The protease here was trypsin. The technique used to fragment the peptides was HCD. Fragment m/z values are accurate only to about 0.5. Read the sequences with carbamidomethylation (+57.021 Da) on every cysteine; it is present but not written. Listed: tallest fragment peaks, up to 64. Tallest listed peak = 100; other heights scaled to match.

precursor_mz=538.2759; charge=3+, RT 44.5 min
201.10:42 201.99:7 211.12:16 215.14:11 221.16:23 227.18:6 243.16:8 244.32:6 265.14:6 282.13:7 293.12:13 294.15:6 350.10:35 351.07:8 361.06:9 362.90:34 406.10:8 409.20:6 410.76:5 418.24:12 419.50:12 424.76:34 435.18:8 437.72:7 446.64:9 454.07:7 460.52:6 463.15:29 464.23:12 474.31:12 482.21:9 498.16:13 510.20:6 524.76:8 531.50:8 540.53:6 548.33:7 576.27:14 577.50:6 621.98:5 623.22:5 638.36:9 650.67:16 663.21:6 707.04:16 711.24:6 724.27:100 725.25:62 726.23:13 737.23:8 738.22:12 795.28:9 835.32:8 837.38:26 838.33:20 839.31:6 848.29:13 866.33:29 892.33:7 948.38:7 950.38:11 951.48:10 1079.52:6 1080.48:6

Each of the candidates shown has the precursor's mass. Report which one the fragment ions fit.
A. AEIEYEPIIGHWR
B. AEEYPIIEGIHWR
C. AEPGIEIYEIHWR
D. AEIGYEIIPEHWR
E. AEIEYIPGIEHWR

Option: D; peptide: AEIGYEIIPEHWR.

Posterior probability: 99%
Explained peaks:
| m/z | ion |
|---|---|
| 201.10 | b2 |
| 361.06 | y2 |
| 362.90 | y5 2+ |
| 419.50 | y6 2+ |
| 498.16 | y3 |
| 621.98 | y9 2+ |
| 650.67 | y10 2+ |
| 663.21 | b6 |
| 707.04 | y11 2+ |
| 724.27 | y5 |
| 837.38 | y6 |
| 950.38 | y7 |
| 1079.52 | y8 |